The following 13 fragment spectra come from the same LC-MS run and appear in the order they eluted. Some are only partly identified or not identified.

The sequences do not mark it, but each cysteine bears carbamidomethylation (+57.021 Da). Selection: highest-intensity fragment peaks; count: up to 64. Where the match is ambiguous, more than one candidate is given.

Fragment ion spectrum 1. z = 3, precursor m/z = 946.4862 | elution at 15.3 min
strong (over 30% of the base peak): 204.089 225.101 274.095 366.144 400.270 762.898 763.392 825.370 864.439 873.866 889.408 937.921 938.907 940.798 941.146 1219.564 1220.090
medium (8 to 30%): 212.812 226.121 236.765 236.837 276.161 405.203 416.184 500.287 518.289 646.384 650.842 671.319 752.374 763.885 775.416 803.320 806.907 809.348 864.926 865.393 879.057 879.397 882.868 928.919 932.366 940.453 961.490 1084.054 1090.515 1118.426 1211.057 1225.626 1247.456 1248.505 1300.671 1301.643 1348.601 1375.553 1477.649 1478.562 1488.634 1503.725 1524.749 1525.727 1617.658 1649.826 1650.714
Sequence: QRQEEPPPGPQRPDQSAAAAGPGDPKR (low)
Neutral mass: 2836.437 Da
Explained peaks:
  400.270 y3
  671.319 b5
  806.907 b14²⁺
  940.453 precursor-H2O³⁺
  940.798 precursor-NH3³⁺
  1084.054 y22²⁺
  1211.057 b24-NH3²⁺
  1219.564 b24²⁺
  1225.626 y13
Further peaks fit a co-eluting peptide: DKGDEEEEGEEKLEEK, 2+, precursor 946.93. Ions: y3 405.203, y5 646.384, y8 961.490, b11 1247.456, b12 1375.553, b13 1488.634

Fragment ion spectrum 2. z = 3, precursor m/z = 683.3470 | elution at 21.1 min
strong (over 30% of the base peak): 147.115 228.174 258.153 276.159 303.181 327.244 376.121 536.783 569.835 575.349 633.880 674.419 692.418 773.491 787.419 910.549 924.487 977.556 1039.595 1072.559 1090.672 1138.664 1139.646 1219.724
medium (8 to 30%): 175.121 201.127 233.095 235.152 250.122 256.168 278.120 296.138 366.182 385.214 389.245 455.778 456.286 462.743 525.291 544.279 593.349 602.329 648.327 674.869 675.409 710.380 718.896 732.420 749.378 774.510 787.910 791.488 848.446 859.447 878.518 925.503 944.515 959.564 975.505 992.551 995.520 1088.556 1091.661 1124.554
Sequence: MEDVHQTLVAHGQALDAGR (fairly high)
Elemental formula: C85H138N28O29S; Neutral mass: 2047.019 Da
Explained peaks:
  175.121 y1
  233.095 a2
  303.181 y3
  376.121 b3
  462.743 y9²⁺
  602.329 y6
  710.380 y14-NH3²⁺
  718.896 y14²⁺
  787.419 y8
  924.487 y9
  995.520 y10
  1124.554 b10
Further peaks fit a co-eluting peptide: VKVEHVVSVLEK, 2+, precursor 683.42. Ions: y1 147.115, b2 228.174, y2 276.159, b3 327.244, y3 389.245, b4 456.286, y5 575.349, b5 593.349, y6 674.419, b6 692.418, y7 773.491, b7 791.488, b8 878.518, y8 910.549, y9 1039.595, b10 1090.672, y10 1138.664, b11 1219.724

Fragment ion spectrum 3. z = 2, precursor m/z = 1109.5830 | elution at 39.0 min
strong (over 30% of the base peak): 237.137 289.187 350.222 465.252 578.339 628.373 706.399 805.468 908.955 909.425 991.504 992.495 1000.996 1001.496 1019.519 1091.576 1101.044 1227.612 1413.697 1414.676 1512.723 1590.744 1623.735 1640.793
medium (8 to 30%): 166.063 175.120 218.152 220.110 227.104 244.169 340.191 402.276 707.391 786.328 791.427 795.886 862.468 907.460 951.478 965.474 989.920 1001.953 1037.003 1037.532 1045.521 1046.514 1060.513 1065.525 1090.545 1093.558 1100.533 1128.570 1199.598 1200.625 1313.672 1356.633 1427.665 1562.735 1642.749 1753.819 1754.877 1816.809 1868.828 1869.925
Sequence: VHLDIQVGEHANNYPEIAAK (high)
Elemental formula: C98H152N28O31; Neutral mass: 2217.151 Da
Explained peaks:
  218.152 y2
  227.104 int. PE
  237.137 b2
  289.187 y3
  350.222 b3
  402.276 y4
  465.252 b4
  578.339 b5
  628.373 y6
  706.399 b6
  791.427 y7
  795.886 b14²⁺
  805.468 b7
  862.468 b8
  965.474 b17²⁺
  991.504 b9
  992.495 b18-NH3²⁺
  1000.996 b18²⁺
  1001.496 y9-H2O
  1019.519 y9
  1090.545 y10
  1101.044 precursor-NH3²⁺
  1128.570 b10
  1199.598 b11
  1227.612 y11
  1313.672 b12
  1356.633 y12
  1413.697 y13
  1512.723 y14
  1590.744 b14
  1640.793 y15

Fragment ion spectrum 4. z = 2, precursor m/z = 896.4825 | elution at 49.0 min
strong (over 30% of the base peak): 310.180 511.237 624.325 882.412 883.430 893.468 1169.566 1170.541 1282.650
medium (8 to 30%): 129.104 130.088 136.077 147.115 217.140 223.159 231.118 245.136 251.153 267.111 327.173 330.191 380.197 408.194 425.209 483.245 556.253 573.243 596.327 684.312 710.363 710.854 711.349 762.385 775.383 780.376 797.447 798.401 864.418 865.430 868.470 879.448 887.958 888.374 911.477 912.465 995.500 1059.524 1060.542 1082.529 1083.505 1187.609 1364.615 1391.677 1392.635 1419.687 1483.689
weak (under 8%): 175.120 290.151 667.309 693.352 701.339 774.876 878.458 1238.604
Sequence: TSGIFVKPVNMDNLEK (low)
Neutral mass: 1790.950 Da
Explained peaks:
  129.104 y1-H2O
  130.088 y1-NH3
  147.115 y1
  693.352 b13-H2O²⁺
  887.958 precursor-NH3²⁺
  1059.524 y9
  1187.609 y10

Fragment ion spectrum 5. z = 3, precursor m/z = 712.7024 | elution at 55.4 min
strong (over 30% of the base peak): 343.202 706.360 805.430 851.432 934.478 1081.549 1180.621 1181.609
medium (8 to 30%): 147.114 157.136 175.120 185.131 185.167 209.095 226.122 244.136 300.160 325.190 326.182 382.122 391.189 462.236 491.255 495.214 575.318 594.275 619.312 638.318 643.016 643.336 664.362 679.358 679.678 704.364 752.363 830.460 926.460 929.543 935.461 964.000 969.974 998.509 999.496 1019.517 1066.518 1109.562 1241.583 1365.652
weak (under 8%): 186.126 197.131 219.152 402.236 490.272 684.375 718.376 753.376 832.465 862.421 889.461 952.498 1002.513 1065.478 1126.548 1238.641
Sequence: NLLYQEHSISSIYPESQK (low)
Neutral mass: 2135.085 Da
Explained peaks:
  147.114 y1
  491.255 y4
  1002.513 y17-H2O²⁺
  1081.549 b9-NH3
  1238.641 y11

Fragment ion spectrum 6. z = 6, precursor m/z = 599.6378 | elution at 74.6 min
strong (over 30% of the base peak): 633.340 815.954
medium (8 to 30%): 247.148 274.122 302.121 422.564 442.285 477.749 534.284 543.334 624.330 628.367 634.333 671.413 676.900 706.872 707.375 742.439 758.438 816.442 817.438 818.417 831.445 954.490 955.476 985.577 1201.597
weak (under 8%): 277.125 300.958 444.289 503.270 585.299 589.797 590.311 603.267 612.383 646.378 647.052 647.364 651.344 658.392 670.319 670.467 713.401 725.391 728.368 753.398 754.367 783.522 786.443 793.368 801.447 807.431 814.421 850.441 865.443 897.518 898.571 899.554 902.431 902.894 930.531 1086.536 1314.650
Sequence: VFEMSQDKNLYHNLCTSLFPTIHGNDEVKR (low)
Neutral mass: 3591.783 Da
Explained peaks:
  247.148 b2
  422.564 y11³⁺
  477.749 y8²⁺
  534.284 y9²⁺
  624.330 y11-H2O²⁺
  633.340 y11²⁺
  706.872 y12²⁺
  707.375 y12²⁺ iso1
  817.438 y7
  954.490 y8
  1314.650 y22²⁺

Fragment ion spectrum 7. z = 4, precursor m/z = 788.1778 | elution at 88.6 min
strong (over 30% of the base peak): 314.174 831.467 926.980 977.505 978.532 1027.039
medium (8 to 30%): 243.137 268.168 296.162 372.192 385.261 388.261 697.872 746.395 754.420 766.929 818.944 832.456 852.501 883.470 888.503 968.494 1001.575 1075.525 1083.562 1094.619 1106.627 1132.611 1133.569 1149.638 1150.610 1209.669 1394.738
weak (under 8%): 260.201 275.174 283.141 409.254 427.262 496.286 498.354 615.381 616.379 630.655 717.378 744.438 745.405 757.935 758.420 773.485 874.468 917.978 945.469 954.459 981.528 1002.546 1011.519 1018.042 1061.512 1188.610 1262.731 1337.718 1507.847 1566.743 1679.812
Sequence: IDVHLHDALGRPHQCGTIQLDFQLPLR (low)
Neutral mass: 3148.682 Da
Explained peaks:
  385.261 y3
  888.503 y7
  945.469 b17-H2O²⁺
  954.459 b17²⁺
  1001.575 y8
  1209.669 b11-H2O

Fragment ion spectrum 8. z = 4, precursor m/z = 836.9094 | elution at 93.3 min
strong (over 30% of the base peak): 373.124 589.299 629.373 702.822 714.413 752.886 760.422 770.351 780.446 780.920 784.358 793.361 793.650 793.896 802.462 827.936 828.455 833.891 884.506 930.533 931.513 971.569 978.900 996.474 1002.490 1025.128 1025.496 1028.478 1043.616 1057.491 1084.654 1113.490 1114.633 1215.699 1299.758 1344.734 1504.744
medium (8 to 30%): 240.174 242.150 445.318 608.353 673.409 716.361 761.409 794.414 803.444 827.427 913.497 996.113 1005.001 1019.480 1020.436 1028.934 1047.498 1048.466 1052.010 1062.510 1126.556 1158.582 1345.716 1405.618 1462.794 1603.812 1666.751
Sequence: SSPSFSSLHYQDAGNYVCETALQEVEGLKK (fairly high)
Elemental formula: C145H222N38O51S; Neutral mass: 3343.608 Da
Explained peaks:
  445.318 y4
  608.353 y11²⁺
  752.886 y13²⁺
  793.361 b8
  793.896 y14-NH3²⁺
  802.462 y7
  913.497 y8-NH3
  930.533 y8
  996.474 y18-NH3²⁺
  1005.001 y18²⁺
  1043.616 y9
  1057.491 y28³⁺
  1062.510 y19²⁺
  1114.633 y10
  1126.556 y20²⁺
  1215.699 y11
  1344.734 y12
  1504.744 y13
  1603.812 y14

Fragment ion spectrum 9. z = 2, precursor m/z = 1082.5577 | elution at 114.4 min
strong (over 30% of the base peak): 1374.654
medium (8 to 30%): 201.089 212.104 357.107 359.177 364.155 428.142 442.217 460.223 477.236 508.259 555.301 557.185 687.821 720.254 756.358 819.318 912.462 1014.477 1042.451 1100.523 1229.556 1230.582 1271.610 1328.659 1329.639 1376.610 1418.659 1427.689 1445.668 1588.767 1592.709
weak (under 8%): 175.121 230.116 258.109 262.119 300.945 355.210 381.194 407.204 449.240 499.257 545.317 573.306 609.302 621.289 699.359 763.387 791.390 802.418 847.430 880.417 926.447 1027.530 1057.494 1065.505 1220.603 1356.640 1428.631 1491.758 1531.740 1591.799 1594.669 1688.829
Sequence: EAYLVGLFEDTNLCAIHAK (high)
Elemental formula: C97H150N24O30S; Neutral mass: 2163.101 Da
Explained peaks:
  201.089 b2
  355.210 y3
  364.155 b3
  449.240 a4
  477.236 b4
  699.359 y6
  1027.530 y9
  1220.603 b11-H2O
  1271.610 y11
  1418.659 y12
  1531.740 y13
  1588.767 y14

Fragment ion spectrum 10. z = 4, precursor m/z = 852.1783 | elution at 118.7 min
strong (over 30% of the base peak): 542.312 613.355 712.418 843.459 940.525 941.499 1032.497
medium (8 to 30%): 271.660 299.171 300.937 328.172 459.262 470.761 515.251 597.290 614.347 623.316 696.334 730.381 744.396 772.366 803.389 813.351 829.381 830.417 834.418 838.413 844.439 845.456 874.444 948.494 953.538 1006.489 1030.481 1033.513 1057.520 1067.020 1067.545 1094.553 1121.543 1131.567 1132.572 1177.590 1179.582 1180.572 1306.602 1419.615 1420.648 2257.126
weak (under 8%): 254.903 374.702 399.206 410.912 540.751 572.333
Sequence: VQALNDMGFAPEPAVVMGHSGEDLPMVAPGNVR (fairly high)
Elemental formula: C147H233N41O46S3; Neutral mass: 3404.684 Da
Explained peaks:
  271.660 y5²⁺
  299.171 b3
  328.172 int. PMV
  470.761 y9²⁺
  542.312 y5
  613.355 y6
  623.316 b6-H2O
  712.418 y7
  772.366 b7
  843.459 y8
  940.525 y9
  1030.481 b10-NH3
  1131.567 y22²⁺

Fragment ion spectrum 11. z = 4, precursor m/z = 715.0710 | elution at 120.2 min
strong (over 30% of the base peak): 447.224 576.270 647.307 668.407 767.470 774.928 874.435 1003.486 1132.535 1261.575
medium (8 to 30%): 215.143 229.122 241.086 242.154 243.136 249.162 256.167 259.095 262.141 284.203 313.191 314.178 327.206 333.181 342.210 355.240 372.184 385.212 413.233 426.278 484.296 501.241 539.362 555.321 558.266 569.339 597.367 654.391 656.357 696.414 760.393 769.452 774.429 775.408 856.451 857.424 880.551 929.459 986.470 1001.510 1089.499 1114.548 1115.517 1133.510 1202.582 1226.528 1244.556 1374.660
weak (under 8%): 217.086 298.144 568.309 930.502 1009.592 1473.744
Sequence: IYQLMDHSNMDCFICCILSHGDK (low)
Neutral mass: 2856.255 Da
Explained peaks:
  249.162 a2
  262.141 y2
  385.212 y7²⁺
  929.459 y8
  1089.499 y9
  1202.582 y10
Further peaks fit a co-eluting peptide: VAIAALEVLEEENLAENADK, 3+, precursor 714.38. Ions: y3 333.181, b5 426.278, y4 447.224, b6 539.362, y5 576.270, y6 647.307, b7 668.407, y7 760.393, b8 767.470, y8 874.435, y12 1374.660

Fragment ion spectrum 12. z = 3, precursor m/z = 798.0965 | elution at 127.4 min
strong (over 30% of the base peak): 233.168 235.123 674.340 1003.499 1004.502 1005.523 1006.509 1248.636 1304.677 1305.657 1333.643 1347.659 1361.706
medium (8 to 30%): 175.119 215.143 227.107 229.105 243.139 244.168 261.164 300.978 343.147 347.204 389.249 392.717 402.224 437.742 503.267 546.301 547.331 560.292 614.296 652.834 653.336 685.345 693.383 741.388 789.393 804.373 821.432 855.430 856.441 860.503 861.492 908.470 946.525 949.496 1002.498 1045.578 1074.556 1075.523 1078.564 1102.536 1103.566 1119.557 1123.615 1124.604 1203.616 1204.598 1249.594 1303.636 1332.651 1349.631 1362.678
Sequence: QSLLGPPPVGVPMNPSQFNLSGR (fairly high)
Elemental formula: C106H170N30O31S; Neutral mass: 2391.268 Da
Explained peaks:
  175.119 y1
  343.147 int. PMN
  503.267 y9²⁺
  546.301 y5
  547.331 int. PPPVGV
  560.292 y10²⁺
  674.340 y12²⁺
  693.383 b7
  821.432 y7
  908.470 y8
  946.525 b10
  1005.523 y9
  1102.536 y10-NH3
  1119.557 y10
  1123.615 y22-H2O²⁺
  1347.659 y12

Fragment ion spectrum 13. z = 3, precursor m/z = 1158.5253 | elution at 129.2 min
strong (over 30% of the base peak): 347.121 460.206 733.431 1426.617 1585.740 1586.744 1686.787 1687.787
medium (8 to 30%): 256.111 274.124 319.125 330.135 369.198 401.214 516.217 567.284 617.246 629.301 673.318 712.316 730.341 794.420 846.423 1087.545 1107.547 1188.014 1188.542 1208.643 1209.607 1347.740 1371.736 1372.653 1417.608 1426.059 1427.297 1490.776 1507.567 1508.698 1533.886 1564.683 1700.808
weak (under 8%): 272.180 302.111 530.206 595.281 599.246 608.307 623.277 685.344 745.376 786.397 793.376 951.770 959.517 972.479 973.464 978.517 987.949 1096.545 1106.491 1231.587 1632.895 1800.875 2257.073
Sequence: WCIYPTYDYTHCLCDSIEHITHSLCTK (fairly high)
Elemental formula: C152H221N39O47S4; Neutral mass: 3472.554 Da
Explained peaks:
  319.125 a2
  347.121 b2
  460.206 b3
  608.307 y5
  623.277 b4
  745.376 y6
  846.423 y7
  959.517 y8
  1096.545 y9
  1106.491 y18²⁺
  1188.014 y19²⁺
  1417.608 y23-NH3²⁺
  1700.808 y14

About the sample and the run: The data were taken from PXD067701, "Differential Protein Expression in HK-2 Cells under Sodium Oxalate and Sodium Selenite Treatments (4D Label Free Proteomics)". Source species: Homo sapiens. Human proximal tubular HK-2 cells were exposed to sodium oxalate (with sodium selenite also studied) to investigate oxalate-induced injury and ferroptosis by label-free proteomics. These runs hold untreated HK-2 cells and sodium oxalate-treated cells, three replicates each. enzyme=trypsin. Instrument: Q Exactive, HCD.